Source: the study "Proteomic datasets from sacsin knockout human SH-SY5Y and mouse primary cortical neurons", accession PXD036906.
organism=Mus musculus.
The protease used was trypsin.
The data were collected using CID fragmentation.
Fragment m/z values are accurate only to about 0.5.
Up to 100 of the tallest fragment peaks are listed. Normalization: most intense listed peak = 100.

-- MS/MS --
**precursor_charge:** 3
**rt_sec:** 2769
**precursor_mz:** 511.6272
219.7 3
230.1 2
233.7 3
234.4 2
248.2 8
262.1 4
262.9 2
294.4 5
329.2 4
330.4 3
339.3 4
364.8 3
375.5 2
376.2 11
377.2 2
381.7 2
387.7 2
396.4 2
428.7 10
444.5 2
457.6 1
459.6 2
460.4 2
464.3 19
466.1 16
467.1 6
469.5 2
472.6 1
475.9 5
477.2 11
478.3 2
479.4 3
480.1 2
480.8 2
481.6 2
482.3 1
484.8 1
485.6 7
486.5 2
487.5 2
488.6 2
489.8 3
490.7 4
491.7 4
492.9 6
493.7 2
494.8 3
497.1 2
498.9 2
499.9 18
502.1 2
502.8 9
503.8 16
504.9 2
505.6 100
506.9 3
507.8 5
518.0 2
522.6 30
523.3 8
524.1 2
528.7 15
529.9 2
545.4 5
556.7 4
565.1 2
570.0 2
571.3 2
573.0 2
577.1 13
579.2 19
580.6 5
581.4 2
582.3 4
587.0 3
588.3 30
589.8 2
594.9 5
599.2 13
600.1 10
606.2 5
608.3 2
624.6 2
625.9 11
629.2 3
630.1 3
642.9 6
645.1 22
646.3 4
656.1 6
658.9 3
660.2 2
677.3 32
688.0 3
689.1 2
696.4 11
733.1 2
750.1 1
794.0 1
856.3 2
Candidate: (+229.16)-LEGQAQAETK(+229.16)
Certainty: 95%
Modified residues: a TMT 6/10/11-plex tag on the N-terminus and a TMT 6/10/11-plex tag on K10
Calculated monoisotopic mass: 1531.8612 Da
Mass error: -0.9 ppm
Bonds covered: 5 of 9
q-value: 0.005
Neutral mass: 1531.860 Da
Ion assignments:
ion	m/z
y1	376.2
y2	477.2
y3	606.2
y4	677.3
y7^2	502.8
b6	856.3
b6^2	428.7
b7^2	464.3
b8^2	528.7
b9^2	579.2
y3-H2O	588.3
precursor-H2O^3	505.6
y1 iso1	377.2
y2 iso1	478.3